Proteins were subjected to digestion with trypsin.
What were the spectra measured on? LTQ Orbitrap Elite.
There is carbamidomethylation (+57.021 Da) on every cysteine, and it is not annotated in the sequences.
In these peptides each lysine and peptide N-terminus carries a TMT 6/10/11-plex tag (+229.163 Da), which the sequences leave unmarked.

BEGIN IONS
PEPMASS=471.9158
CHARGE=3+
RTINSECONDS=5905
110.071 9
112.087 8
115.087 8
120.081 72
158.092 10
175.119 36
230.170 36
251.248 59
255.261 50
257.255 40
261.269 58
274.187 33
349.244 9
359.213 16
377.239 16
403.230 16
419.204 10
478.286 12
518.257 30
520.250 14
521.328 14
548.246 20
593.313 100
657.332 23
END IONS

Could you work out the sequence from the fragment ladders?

Precursor (3+) at m/z 471.9158: neutral mass 1412.726 Da.

y-ion series, C-terminus onward, starting at 19.018 (water plus a proton):
y1 175.119: +156.101 = R
y2 274.187: +99.068 = V
y3 403.230: +129.043 = E
y4 518.257: +115.027 = D
Remaining mass between the last y ion and MH+: 895.48 = a gap of unknown composition

From a start of one proton (1.007), the b ions read from the N-terminal end:
b1 377.239: +376.232 = F with the terminal +229.16
b2 478.286: +101.047 = T
b3 593.313: +115.027 = D

From b 593.313, y 518.257 and the neutral mass: 303.17 = maybe F + R; order not shown

Reading, N- to C-terminus: FTD[gap 303.17]DEVR (unresolved stretches are given as masses).

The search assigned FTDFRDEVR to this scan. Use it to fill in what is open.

FR accounts for the 303.17 gap (calc. 303.170).
The peptide's calculated mass is 1412.725 Da.

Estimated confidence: near certain, 99%
Annotated peaks: 112.087 [imm(R-NH3)] | 120.081 [imm(F)] | 158.092 [y1-NH3] | 175.119 [y1] | 230.170 [intact tag] | 274.187 [y2] | 349.244 [a1] | 377.239 [b1] | 403.230 [y3] | 419.204 [int DFR] | 478.286 [b2] | 518.257 [y4] | 520.250 [int TDFR] | 548.246 [int FRDE] | 593.313 [b3] | 657.332 [y5-NH3]